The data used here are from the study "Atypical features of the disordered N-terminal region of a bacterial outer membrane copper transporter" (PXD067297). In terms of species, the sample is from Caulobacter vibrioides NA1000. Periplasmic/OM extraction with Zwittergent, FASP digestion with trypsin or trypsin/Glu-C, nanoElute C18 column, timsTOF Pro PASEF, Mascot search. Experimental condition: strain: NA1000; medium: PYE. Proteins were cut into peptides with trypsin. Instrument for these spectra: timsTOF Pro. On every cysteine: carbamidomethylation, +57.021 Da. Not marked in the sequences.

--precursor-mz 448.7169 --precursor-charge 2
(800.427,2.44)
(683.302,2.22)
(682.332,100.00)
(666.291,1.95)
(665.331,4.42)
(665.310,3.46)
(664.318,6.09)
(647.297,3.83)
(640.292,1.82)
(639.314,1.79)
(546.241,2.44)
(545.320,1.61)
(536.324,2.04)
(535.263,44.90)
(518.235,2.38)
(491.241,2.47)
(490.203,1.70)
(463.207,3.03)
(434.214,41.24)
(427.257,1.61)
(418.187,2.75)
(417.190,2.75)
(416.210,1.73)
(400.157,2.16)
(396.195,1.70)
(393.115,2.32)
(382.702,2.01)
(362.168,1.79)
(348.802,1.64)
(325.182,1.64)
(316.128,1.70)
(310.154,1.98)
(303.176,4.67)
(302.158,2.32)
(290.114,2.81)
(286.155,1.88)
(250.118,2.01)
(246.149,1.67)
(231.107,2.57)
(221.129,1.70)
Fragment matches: 303.18 (y3 +GAR); 434.21 (y4 +M); 535.26 (y5 +T); 682.33 (y6 +F); 362.17 (b3 +DVF); 417.19 (y4-17); 518.24 (y5-17); 664.32 (y6-18); 665.31 (y6-17); 290.11 (TMG internal)
Peptide: DVFTMGAR [99%]
Formula: C38H61N11O12S
Bonds covered: 4 of 7
From protein: Phosphoribosylformylglycinamidine synthase subunit PurL (purL, Q9A5F0)
Residues: 120-127
Order not shown by the fragments: D1-V2, G6-R8